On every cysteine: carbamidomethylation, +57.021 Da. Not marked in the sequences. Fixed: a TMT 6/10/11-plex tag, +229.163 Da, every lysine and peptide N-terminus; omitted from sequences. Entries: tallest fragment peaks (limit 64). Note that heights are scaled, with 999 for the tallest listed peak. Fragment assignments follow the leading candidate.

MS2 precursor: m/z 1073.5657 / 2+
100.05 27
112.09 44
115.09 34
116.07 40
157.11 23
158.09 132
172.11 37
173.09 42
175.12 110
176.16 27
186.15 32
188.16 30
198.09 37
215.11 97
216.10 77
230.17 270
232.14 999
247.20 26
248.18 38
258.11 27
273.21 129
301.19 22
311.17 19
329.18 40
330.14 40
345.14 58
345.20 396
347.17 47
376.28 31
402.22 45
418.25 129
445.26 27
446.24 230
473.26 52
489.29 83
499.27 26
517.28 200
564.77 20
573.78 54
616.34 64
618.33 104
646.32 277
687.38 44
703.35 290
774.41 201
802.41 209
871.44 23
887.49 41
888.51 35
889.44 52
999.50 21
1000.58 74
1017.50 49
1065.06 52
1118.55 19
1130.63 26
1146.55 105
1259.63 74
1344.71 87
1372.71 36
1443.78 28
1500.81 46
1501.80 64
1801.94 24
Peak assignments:
y1: 175.12
y2: 232.14
y3: 347.17
y6: 616.34
y7: 687.38
y8: 774.41
y9: 887.49
y10: 1000.58
y13: 1344.71
y14: 1443.78
y15: 1500.81
y18: 1801.94
b1: 345.20
b2: 446.24
b3: 517.28
b4: 646.32
b5: 703.35
b6: 802.41
b7: 889.44
b8: 1017.50
b9: 1146.55
b10: 1259.63
b11: 1372.71
y1-H2O: 157.11
y1-NH3: 158.09
y2-NH3: 215.11
y3-NH3: 330.14
b3-H2O: 499.27
b7-H2O: 871.44
b8-H2O: 999.50
a2: 418.25
a3: 489.29
a4: 618.33
a9: 1118.55
prec-NH3²⁺: 1065.06
internal TA: 173.09
internal SQ-H2O: 198.09
internal SQ: 216.10
internal QE: 258.11
internal ISAG: 329.18
internal SQE: 345.14
immonium R-NH3: 112.09
intact tag: 230.17
y15 iso1: 1501.80
First choice: DTAEGVSQELISAGLVDGR
How sure: confident, 99%
Molecular formula: C87[13C]4H153N24[15N]O34 | Calculated monoisotopic mass: 2145.1116 Da | Bond coverage: 16 of 18 | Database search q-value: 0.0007 | Neutral mass: 2145.117 Da | Stretches of unproven order: G14-V16

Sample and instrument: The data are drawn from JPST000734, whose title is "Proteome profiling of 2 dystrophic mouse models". The sample was taken from Mus musculus. Experimental condition: strain: C57BL/6 background; material: tibialis anterior muscle; health: mixed: healthy and Duchenne muscular dystrophy models; time: 80 weeks of age; multiplexed genotypes: wild type, mdx, mdx52 (3 mice each); fraction: IEF fraction 07. Peptides were produced with trypsin as the protease. The spectra come from Q Exactive, and fragmentation was by HCD.